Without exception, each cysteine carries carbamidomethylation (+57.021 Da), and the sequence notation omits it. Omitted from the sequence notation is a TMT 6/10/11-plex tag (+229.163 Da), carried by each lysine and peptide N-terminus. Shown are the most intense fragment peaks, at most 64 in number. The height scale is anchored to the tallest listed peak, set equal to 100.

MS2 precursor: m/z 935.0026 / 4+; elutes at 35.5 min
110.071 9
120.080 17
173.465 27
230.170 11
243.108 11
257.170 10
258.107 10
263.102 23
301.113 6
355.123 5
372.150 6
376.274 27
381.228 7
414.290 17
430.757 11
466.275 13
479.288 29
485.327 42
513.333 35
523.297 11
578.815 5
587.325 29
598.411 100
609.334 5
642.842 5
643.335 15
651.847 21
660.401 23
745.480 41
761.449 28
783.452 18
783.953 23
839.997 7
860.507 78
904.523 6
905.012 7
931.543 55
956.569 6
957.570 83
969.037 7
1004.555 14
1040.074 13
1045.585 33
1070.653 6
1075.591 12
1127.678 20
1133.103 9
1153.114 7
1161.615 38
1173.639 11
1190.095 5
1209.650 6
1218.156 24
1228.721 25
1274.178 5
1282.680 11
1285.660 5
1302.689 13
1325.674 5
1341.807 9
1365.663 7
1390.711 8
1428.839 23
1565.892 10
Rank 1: AIAIFDANQELGDAAAEELHSLTGLPVTFHK
Confidence: very high, 99%
Mods: only the fixed ones; Explained intensity: 84%; Backbone bonds with an ion: 28 of 30; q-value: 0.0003; Protein: Uncharacterized protein (CTHT_0044120, G0S908); Species: Chaetomium thermophilum; Stretches of unproven order: A1-I2, P26-V27
Assigned peaks: 110.071 = immonium H; 120.080 = immonium F; 230.170 = cleaved tag; 243.108 = internal NQ; 257.170 = y2++; 258.107 = internal QE; 263.102 = internal FD; 301.113 = internal DAN; 372.150 = internal NQE; 376.274 = y1; 381.228 = y4++; 414.290 = b2; 479.288 = y6++; 485.327 = b3; 513.333 = y2; 598.411 = b4; 660.401 = y3; 745.480 = b5; 761.449 = y4; 783.452 = y12++; 783.953 = y12++ 13C; 839.997 = y13++; 860.507 = b6; 904.523 = y14++; 931.543 = b7; 957.570 = y6; 969.037 = y15++; 1004.555 = y16++; 1040.074 = y17++; 1045.585 = b8; 1070.653 = y7; 1075.591 = y18++; 1127.678 = y8; 1133.103 = y19++; 1161.615 = y20++; 1173.639 = b9; 1209.650 = y21-NH3++; 1218.156 = y21++; 1228.721 = y9; 1282.680 = y22++; 1285.660 = b10-NH3; 1302.689 = b10; 1341.807 = y10; 1390.711 = b25++; 1428.839 = y11; 1565.892 = y12

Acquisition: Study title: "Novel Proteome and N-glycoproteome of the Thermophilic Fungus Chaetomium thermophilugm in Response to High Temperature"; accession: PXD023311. The sample originates from Thermochaetoides thermophila. Conditions of this sample: strain: CGMCC 3.17990; material: mycelium; medium: CCM medium; time: 3 days growth; temperature: 30, 50 and 55 °C mixed in one TMT set; fraction: 6. Enzyme: trypsin. The measurements used Q Exactive Plus as the mass spectrometer and HCD for fragmentation.